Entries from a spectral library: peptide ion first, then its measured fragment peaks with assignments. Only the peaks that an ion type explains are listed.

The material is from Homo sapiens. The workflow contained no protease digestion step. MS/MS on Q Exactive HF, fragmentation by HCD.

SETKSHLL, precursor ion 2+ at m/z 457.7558
84.046 0.08 "imm(E-H2O)"
84.082 0.61 "imm(K-NH3)"
86.098 1.00 "imm(L/I)"
102.056 0.05 "imm(E)"
110.073 0.16 "imm(H)"
132.103 0.09 "y(1)"
189.089 0.60 "a(2)"
217.084 0.44 "b(2)"
245.188 0.11 "y(2)"
335.664 0.13 "b(6)++"
338.185 0.07 "int. SHL"
349.715 0.12 "y(6)++"
392.207 0.06 "b(7)++"
454.243 0.06 "int. TKSH"
469.280 0.09 "y(4)"
597.377 0.05 "y(5)"
652.311 0.08 "b(6)-H2O"
670.321 0.22 "b(6)"
698.425 0.16 "y(6)"
Probability: 99%

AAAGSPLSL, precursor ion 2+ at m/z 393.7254
60.046 0.32 "imm(S)"
70.066 0.35 "imm(P)"
86.098 1.00 "imm(L/I)"
115.088 0.43 "a(2)"
132.103 0.87 "y(1)"
143.083 0.43 "b(2)"
183.151 0.14 "int. PL-CO"
201.125 0.15 "y(2)-H2O"
211.146 0.16 "int. PL"
214.120 0.20 "b(3)"
219.136 0.76 "y(2)"
242.115 0.05 "int. GSP"
280.168 0.07 "int. SPL-H2O"
287.137 0.06 "int. AAGS"
298.179 0.14 "int. SPL"
313.152 0.06 "int. AGSP"
330.180 0.04 "a(5)"
340.165 0.10 "b(5)-H2O"
358.176 0.11 "b(5)"
411.265 0.08 "y(4)-H2O"
429.276 0.06 "y(4)"
437.219 0.07 "b(6)-H2O"
455.230 0.06 "b(6)"
550.302 0.04 "b(7)-H2O"
Probability: 90%
Not ruled out: QTQPLSL, 5%

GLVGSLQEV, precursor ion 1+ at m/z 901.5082
72.082 0.78 "imm(V)"
86.098 0.94 "imm(L/I)"
101.072 0.30 "imm(Q)"
118.087 0.51 "y(1)"
143.119 0.13 "a(2)"
171.114 0.34 "b(2)"
229.120 0.19 "y(2)-H2O"
240.136 0.56 "int. GSL-H2O"
244.131 0.21 "int. VGS"
258.147 0.24 "int. GSL"
270.183 0.30 "b(3)"
299.210 0.16 "a(4)"
327.205 0.20 "b(4)"
329.185 0.21 "int. SLQ"
357.180 1.00 "y(3)-H2O"
357.217 0.12 "int. LVGS"
371.194 0.19 "int. LQE"
375.191 0.51 "y(3)"
386.208 0.38 "int. GSLQ"
386.241 0.37 "a(5)"
396.228 0.39 "b(5)-H2O"
414.237 0.44 "b(5)"
471.248 0.13 "y(4)-NH3"
488.275 0.13 "y(4)"
499.328 0.33 "a(6)"
509.313 0.54 "b(6)-H2O"
527.323 0.20 "b(6)"
637.370 0.16 "b(7)-H2O"
Probability: 99%

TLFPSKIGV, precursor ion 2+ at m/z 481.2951
70.066 0.06 "imm(P)"
72.082 0.02 "imm(V)"
74.061 0.02 "a(1)"
84.082 0.02 "imm(K-NH3)"
86.098 0.06 "imm(L/I)"
118.088 0.01 "y(1)"
120.082 0.40 "imm(F)"
175.109 0.01 "y(2)"
185.094 0.03 "int. PS"
187.146 1.00 "a(2)"
198.126 0.01 "int. SK-H2O"
215.141 0.54 "b(2)"
216.135 0.05 "int. SK"
217.136 0.04 "int. FP-CO"
245.131 0.04 "int. FP"
295.179 0.01 "int. PSK-H2O"
300.692 0.26 "y(6)++"
313.190 0.15 "int. PSK"
329.222 0.01 "int. SKI"
332.164 0.02 "int. FPS"
362.211 0.02 "b(3)"
374.227 0.08 "y(7)++"
398.280 0.01 "y(4)-H2O"
416.290 0.05 "y(4)"
426.275 0.17 "int. PSKI"
460.259 0.06 "int. FPSK"
483.297 0.03 "int. PSKIG"
503.323 0.07 "y(5)"
582.367 0.02 "y(6)-H2O"
600.377 0.30 "y(6)"
729.435 0.01 "y(7)-H2O"
747.446 0.11 "y(7)"
Probability: 99%

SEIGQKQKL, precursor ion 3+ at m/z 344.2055
84.046 0.09 "imm(E-H2O)"
84.082 0.13 "imm(K-NH3)"
86.098 1.00 "imm(L/I)"
101.072 0.06 "imm(Q)"
102.056 0.07 "imm(E)"
132.103 0.11 "y(1)"
143.119 0.02 "int. IG-CO"
171.114 0.06 "int. IG"
186.089 0.06 "int. GQ"
189.089 0.53 "a(2)"
199.073 0.02 "b(2)-H2O"
215.141 0.15 "int. EI-CO"
217.084 0.24 "b(2)"
225.125 0.03 "int. EI-H2O"
243.136 0.02 "int. EI"
257.163 0.05 "int. QK"
260.199 0.06 "y(2)"
299.174 0.04 "int. IGQ"
314.201 0.02 "y(5)-NH3++"
351.222 0.24 "y(6)++"
370.248 0.03 "y(3)-H2O"
371.231 0.03 "y(3)-NH3"
385.259 0.04 "int. KQK"
388.258 0.03 "y(3)"
399.251 0.04 "y(7)-NH3++"
407.764 0.17 "y(7)++"
442.244 0.06 "int. GQKQ"
463.280 0.05 "y(8)-H2O++"
516.354 0.05 "y(4)"
684.411 0.02 "y(6)-NH3"
701.436 0.14 "y(6)"
Probability: 99%